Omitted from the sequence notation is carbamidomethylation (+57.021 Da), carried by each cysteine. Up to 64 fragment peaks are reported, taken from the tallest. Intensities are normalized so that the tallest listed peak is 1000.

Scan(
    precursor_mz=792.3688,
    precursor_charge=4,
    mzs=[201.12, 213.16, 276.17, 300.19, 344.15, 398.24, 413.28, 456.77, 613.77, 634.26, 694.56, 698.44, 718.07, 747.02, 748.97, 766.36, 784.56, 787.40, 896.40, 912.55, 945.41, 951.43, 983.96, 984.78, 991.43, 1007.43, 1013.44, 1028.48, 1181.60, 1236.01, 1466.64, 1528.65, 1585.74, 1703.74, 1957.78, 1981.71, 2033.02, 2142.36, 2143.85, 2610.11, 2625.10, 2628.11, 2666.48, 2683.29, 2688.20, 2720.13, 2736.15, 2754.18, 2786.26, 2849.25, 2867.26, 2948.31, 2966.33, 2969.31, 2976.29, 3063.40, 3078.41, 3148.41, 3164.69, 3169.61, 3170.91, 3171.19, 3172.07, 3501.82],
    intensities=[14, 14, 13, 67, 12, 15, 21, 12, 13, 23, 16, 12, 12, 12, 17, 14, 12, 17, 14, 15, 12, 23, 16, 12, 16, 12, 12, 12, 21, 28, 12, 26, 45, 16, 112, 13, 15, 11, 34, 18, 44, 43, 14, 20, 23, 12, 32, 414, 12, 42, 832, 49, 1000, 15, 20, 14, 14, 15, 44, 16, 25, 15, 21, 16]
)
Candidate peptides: {"SLVLQRPQTWGDCVTWACHHWHTQY": "90%"}
Modified residues: only the fixed ones | Molecular formula: C142H200N42O38S2 | Calculated monoisotopic mass: 3165.4450 Da | Share of listed intensity explained: 75% | Cleavages seen: 7 of 24 | Protein: Ubiquitin-like modifier-activating enzyme 1 (Uba1, Q02053) | Protein positions: 694-718 | Protein's organism: Mus musculus | Order taken from the database: S1-L2, Q5-Q8, D12-Y25
Peak labels:
* 201.12 = b(2)
* 213.16 = internal-LV
* 300.19 = b(3)
* 413.28 = b(4)
* 634.26 = y(14)^3+
* 748.97 = y(17)^3+
* 1957.78 = y(15)
* 2143.85 = y(16)
* 2736.15 = y(21)-H2O
* 2754.18 = y(21)
* 2849.25 = y(22)-H2O
* 2867.26 = y(22)
* 2948.31 = y(23)-H2O
* 2966.33 = y(23)

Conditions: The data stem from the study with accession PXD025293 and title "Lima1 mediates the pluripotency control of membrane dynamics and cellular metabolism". Biological source: Mus musculus. Recorded for this sample: treatment: proximity-dependent biotinylation of Lima1 interactors; extract: anti-biotin antibody enrichment of biotinylated peptides. The proteins had been digested by trypsin. Acquired on timsTOF Pro. Peaks come from MaxQuant's processed lists, in which most multiply charged fragments are given as 1+.